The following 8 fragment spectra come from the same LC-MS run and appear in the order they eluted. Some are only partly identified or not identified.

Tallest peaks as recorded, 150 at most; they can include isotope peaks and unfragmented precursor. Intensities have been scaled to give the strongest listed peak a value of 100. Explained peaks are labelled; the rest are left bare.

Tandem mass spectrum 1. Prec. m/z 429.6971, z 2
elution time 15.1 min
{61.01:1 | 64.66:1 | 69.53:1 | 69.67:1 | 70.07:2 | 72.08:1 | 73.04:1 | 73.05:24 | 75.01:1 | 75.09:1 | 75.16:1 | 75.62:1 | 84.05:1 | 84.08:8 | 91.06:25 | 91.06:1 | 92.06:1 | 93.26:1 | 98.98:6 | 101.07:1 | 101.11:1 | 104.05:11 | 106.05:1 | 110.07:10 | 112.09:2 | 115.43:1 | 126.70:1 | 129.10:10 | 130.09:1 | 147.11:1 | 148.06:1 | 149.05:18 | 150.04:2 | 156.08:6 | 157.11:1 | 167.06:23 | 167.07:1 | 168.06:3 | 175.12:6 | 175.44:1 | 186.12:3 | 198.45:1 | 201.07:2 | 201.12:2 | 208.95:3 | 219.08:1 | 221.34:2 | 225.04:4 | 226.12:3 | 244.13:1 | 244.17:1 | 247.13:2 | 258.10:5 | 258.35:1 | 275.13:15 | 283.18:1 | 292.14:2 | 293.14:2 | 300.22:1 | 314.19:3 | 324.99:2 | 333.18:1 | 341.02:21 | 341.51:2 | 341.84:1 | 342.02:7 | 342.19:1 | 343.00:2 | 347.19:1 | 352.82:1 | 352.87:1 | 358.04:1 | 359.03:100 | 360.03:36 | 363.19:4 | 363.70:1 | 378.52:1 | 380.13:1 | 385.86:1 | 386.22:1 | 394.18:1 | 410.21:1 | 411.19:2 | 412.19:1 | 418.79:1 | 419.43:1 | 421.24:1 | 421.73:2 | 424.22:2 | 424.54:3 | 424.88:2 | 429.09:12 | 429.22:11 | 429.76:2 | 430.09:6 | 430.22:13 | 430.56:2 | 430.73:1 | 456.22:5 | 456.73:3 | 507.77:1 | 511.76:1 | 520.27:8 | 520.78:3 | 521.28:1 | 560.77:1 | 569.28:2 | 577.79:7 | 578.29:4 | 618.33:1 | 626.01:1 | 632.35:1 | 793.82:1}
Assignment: unidentified

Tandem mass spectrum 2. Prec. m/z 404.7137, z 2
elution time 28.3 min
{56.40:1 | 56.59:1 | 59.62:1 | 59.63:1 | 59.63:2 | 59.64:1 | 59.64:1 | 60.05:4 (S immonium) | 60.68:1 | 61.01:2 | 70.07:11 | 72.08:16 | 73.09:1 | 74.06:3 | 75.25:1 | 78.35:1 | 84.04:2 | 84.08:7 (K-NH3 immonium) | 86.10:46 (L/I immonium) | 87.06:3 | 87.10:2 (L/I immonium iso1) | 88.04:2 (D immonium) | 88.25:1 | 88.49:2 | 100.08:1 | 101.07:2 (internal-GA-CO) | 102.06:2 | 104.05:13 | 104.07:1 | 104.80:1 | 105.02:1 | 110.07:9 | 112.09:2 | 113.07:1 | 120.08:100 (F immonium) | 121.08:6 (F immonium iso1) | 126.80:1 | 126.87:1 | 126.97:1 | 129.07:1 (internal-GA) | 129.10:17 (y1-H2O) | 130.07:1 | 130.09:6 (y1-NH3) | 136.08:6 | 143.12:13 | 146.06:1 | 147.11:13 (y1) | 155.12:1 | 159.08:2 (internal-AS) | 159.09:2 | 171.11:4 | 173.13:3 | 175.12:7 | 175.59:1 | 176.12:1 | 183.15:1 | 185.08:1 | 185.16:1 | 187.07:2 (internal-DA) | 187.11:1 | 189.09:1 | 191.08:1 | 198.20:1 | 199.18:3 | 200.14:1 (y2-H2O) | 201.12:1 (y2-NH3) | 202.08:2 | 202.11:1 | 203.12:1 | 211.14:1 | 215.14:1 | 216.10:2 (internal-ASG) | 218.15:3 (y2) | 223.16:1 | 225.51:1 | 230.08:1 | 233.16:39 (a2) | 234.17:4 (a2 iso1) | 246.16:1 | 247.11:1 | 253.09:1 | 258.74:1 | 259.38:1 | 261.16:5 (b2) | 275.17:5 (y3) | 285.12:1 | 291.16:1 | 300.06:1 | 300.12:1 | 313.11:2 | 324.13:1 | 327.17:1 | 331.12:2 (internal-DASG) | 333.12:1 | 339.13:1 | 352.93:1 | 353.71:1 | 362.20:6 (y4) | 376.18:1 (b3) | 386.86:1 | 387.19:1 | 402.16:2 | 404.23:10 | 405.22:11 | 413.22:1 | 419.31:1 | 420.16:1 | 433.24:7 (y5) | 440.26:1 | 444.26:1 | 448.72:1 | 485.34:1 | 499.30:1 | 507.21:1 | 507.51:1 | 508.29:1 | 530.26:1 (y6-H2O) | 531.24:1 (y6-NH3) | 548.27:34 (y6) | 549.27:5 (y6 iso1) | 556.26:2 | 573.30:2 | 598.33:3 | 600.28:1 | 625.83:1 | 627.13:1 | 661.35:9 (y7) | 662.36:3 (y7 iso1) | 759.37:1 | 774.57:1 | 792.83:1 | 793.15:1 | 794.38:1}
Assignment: FLDASGAK
Match confidence: 90%
Elemental formula: C36H57N9O12

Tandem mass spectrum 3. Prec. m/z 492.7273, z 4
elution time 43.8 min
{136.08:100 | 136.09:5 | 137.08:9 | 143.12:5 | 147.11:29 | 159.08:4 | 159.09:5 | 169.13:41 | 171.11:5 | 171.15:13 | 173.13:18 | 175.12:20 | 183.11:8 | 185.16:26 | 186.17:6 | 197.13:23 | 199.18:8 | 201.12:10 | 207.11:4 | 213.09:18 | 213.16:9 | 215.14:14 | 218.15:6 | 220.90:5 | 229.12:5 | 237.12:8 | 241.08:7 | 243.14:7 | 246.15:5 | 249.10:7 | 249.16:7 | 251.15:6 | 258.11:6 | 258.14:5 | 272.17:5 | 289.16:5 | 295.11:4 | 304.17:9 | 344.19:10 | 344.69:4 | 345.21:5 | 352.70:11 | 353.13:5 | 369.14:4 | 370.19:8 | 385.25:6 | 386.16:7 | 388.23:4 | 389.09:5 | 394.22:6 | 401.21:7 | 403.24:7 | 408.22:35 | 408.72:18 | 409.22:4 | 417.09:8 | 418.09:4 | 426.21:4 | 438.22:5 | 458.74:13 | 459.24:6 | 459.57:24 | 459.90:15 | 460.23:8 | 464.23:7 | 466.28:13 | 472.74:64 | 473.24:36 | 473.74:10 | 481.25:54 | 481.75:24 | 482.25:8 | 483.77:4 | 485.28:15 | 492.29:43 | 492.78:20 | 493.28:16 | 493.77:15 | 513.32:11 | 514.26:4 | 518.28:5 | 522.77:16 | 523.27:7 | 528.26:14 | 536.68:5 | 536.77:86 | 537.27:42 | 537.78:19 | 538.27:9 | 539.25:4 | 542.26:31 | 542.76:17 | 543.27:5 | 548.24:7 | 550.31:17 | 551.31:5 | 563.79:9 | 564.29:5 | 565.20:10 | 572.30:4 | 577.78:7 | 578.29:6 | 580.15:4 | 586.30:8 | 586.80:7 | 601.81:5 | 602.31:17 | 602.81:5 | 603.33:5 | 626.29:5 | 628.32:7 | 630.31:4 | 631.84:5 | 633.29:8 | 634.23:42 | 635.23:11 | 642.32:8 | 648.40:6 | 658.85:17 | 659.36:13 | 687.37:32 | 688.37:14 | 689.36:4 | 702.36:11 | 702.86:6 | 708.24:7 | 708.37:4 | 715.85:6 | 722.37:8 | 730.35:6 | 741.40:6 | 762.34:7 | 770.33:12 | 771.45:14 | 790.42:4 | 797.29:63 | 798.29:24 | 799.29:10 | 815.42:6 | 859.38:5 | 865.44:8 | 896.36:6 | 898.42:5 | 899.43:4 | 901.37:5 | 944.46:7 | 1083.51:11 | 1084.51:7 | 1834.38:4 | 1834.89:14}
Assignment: no reliable match

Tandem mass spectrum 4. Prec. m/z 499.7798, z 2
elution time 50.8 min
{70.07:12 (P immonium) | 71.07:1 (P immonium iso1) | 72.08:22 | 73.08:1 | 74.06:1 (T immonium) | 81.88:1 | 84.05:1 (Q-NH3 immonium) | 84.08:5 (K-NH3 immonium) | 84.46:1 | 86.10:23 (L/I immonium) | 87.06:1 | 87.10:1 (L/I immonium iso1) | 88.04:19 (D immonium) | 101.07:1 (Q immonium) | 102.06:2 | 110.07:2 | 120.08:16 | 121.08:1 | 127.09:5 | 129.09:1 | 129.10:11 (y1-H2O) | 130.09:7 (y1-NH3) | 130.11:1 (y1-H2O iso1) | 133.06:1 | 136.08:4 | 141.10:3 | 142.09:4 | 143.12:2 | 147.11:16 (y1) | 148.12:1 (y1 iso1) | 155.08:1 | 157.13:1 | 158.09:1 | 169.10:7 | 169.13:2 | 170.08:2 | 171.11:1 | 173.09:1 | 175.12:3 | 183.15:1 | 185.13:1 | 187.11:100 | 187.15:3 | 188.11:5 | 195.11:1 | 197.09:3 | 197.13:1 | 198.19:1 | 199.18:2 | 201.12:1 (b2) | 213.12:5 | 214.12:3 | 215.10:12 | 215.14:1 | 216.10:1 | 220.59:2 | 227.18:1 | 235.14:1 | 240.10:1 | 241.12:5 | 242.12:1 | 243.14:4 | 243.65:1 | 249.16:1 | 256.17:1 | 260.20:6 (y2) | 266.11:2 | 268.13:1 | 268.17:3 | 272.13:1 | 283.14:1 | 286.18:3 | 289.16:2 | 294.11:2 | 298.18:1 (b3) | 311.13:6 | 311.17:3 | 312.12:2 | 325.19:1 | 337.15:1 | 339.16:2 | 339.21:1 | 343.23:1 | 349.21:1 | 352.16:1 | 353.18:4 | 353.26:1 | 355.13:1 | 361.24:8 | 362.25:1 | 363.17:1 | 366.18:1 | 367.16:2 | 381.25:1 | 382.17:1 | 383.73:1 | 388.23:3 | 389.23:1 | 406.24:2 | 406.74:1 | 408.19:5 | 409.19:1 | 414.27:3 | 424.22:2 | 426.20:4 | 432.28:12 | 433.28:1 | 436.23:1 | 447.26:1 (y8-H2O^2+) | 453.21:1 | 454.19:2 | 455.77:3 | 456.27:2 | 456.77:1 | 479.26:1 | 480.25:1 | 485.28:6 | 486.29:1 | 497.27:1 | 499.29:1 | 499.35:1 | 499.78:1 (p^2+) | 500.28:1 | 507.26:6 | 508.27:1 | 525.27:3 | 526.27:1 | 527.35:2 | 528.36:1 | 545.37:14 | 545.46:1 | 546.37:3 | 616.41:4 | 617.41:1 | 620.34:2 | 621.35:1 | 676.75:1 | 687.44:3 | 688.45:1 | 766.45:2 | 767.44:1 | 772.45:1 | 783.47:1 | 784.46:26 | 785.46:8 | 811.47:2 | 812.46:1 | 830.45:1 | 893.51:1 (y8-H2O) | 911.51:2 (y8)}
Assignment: SLPTDPQLK
Match confidence: 35%
Close rivals: IFYVDTLK (confidence 5%)

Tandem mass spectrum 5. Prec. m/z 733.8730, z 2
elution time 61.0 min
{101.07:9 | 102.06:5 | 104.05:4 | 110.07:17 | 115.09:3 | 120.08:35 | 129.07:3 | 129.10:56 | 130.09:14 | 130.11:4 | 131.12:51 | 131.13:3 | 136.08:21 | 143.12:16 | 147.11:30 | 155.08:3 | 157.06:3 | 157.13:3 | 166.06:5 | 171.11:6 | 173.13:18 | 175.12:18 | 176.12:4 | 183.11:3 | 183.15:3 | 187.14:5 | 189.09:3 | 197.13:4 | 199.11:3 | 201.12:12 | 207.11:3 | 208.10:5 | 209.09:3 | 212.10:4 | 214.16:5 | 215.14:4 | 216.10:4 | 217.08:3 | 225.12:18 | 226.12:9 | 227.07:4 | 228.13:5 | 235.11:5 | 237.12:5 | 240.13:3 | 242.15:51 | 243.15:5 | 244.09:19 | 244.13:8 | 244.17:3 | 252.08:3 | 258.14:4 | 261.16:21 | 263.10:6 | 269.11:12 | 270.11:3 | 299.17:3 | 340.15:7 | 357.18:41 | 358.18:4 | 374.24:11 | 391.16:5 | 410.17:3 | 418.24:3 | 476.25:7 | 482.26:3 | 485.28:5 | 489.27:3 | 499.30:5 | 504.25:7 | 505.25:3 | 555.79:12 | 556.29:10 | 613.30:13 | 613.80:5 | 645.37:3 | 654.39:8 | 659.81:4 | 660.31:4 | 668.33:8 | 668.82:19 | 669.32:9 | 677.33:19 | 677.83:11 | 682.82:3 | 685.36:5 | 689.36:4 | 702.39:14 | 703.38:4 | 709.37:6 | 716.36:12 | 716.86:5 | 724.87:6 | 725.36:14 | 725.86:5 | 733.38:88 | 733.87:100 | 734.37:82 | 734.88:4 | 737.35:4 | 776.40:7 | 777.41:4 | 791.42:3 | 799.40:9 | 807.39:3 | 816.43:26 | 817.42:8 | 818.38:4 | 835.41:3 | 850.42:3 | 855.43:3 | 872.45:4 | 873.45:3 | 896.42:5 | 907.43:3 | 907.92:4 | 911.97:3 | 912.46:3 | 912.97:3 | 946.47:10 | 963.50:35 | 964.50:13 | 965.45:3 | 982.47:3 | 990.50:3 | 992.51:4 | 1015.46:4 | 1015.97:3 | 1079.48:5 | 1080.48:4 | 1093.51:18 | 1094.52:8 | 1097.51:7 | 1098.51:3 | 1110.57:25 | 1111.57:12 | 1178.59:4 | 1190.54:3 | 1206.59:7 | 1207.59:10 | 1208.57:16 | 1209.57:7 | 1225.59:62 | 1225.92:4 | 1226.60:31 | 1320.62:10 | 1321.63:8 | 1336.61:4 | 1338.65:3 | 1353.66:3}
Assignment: unassigned

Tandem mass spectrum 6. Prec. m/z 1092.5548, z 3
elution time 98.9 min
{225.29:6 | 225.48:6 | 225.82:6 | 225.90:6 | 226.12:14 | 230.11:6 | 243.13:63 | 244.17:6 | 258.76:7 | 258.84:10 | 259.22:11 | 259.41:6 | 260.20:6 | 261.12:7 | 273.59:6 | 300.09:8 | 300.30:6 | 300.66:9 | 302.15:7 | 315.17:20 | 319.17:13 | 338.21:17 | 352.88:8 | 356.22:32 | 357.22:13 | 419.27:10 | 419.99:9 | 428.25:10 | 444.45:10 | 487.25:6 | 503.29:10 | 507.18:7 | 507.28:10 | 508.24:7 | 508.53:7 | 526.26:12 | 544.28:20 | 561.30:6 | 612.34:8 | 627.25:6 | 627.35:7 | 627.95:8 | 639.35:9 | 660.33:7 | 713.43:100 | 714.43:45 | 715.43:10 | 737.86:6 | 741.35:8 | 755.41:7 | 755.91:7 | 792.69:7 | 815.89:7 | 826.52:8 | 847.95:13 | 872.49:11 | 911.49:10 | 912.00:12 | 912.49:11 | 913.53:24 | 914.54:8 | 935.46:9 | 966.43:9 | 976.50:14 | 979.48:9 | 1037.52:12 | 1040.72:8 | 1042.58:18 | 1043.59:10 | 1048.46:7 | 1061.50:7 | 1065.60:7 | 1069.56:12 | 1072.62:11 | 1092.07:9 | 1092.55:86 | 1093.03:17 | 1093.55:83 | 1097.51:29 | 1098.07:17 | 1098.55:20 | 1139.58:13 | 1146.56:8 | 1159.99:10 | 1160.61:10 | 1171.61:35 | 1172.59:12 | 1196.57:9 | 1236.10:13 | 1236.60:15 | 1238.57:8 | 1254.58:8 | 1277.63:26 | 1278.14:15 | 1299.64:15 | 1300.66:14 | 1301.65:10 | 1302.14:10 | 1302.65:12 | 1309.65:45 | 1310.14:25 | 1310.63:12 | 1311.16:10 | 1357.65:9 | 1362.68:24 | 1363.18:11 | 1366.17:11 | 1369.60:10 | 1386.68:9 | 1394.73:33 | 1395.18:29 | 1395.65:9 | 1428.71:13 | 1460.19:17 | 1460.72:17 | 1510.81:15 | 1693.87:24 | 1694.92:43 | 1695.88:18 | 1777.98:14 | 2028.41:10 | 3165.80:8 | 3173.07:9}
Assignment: no peptide assigned

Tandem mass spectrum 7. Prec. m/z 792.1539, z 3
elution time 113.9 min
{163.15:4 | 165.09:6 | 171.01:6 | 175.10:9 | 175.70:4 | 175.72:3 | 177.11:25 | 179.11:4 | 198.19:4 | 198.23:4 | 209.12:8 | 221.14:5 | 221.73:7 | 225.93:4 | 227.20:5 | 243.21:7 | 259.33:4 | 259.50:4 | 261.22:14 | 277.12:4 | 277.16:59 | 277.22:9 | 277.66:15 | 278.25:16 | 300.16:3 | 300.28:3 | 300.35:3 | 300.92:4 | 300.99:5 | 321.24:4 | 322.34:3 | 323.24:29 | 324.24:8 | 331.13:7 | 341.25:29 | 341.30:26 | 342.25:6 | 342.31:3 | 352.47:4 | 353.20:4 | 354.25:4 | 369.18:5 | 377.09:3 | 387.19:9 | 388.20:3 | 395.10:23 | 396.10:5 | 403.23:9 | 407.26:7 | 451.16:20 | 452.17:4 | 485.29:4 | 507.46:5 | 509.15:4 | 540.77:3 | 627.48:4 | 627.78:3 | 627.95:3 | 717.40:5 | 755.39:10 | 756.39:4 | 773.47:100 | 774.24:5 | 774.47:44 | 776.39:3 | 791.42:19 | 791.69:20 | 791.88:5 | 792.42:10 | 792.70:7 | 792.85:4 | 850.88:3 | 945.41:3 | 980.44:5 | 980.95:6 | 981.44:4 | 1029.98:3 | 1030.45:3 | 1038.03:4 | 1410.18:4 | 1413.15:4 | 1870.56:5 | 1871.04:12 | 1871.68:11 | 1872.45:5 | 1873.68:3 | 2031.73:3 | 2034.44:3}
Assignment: none found

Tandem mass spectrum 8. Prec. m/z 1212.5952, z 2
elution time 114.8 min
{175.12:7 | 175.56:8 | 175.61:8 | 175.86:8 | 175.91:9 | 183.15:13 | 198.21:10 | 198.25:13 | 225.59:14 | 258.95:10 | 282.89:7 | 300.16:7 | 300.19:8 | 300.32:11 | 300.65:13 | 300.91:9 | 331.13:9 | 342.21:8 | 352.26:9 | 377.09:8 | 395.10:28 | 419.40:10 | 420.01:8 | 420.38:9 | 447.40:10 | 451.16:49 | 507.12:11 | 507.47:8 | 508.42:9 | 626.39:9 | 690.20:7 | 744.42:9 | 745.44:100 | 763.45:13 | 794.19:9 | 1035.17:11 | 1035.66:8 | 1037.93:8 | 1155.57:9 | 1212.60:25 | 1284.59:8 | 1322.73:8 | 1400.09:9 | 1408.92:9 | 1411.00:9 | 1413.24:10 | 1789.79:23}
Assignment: unidentified

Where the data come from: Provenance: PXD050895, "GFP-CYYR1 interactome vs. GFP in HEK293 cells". Species: Homo sapiens. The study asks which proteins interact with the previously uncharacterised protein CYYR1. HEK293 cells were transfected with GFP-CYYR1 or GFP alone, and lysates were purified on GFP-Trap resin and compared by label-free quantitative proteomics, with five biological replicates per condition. Sample details: strain: HEK293; material: cell lysate; extract: GFP-Trap affinity pull-down. enzyme=trypsin. Acquired on Q Exactive HF-X with HCD.